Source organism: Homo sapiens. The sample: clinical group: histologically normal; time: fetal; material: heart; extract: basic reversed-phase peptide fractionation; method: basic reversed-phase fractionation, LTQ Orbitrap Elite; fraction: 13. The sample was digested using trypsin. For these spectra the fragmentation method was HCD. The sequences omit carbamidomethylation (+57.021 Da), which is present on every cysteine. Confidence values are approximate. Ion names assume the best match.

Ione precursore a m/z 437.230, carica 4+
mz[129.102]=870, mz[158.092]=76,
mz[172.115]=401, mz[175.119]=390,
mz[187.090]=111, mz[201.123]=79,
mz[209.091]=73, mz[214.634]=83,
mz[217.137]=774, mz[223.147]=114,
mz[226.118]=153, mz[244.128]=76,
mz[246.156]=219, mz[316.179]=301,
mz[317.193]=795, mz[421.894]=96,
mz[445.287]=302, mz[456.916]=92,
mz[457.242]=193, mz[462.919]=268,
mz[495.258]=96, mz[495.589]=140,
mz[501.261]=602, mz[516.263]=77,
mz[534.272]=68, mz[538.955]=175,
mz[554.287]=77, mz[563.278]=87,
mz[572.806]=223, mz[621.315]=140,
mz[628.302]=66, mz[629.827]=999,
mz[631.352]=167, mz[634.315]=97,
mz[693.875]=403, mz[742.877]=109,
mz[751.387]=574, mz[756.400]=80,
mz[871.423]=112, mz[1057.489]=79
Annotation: y1-NH3 at 158.092 | y1 at 175.119 | y4-NH3++ at 214.634 | a2 at 217.137 | y4++ at 223.147 | int. DK at 244.128 | y2 at 246.156 | y6++ at 316.179 | y3 at 317.193 | y4 at 445.287 | y12+++ at 462.919 | y13+++ at 501.261 | y9++ at 516.263 | y14+++ at 538.955 | y10++ at 572.806 | y11-NH3++ at 621.315 | y11++ at 629.827 | y6 at 631.352 | y12++ at 693.875 | y13-NH3++ at 742.877 | y13++ at 751.387
What it could be:
1) MIDKNLREDGEKAAR 0.99
Formula: C71H124N24O25S
Explained intensity: 70%
Cleavages seen: 11 of 14
Protein match: Guanine nucleotide-binding protein G(i) subunit alpha-2 (GNAI2, P04899)
Organism: Homo sapiens
Neutral mass: 1744.891 Da
Order not shown by the fragments: R7-D9, G10-E11